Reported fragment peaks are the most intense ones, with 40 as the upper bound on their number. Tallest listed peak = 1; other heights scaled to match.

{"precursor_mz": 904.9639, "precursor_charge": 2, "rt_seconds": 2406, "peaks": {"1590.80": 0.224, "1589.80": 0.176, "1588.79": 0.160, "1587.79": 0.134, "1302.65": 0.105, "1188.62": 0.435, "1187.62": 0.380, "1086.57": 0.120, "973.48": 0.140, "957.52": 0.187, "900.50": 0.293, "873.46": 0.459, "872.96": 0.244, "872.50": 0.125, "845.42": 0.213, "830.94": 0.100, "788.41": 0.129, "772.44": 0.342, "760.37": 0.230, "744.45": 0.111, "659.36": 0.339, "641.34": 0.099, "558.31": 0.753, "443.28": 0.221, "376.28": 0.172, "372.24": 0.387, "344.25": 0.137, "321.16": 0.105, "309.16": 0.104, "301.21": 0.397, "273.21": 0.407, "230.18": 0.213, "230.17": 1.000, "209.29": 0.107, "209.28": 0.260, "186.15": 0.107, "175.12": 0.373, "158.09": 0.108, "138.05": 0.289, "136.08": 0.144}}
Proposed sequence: (+229.16)-AAADTLQGPM(+15.99)QAAYR [99%]
Chemical formula: C74[13C]4H126N21[15N]O25S; Monoisotopic mass: 1807.9090 Da; Error: +2.4 ppm; Matched intensity: 77%; Bonds covered: 9 of 14; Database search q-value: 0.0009; From protein: Enhancer of mRNA-decapping protein 4 (EDC4, Q6P2E9); Measured neutral mass: 1807.913 Da
Fragment matches: 136.08 (imm Y); 158.09 (y1-NH3); 175.12 (y1); 230.17 (cleaved tag); 273.21 (a1); 301.21 (b1); 321.16 (y2-NH3); 344.25 (a2); 372.24 (b2); 443.28 (b3); 558.31 (b4); 641.34 (b5-H2O); 659.36 (b5); 744.45 (a6); 772.44 (b6); 788.41 (y7-CH4SO); 845.42 (y8-CH4SO); 872.50 (a7); 872.96 (precursor-CH4SO(2+)); 873.46 (precursor-CH4SO(2+) 13C); 900.50 (b7); 957.52 (b8); 973.48 (y9-CH4SO); 1086.57 (y10-CH4SO); 1187.62 (y11-CH4SO); 1188.62 (y11-CH4SO 13C); 1302.65 (y12-CH4SO)

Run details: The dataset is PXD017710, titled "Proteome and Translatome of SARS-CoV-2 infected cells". The origin of the sample is Homo sapiens. The sample: run type: fraction series; material: cells; fraction: 3. Digestion: trypsin. Instrument used: Q Exactive HF. Fragmentation used: HCD.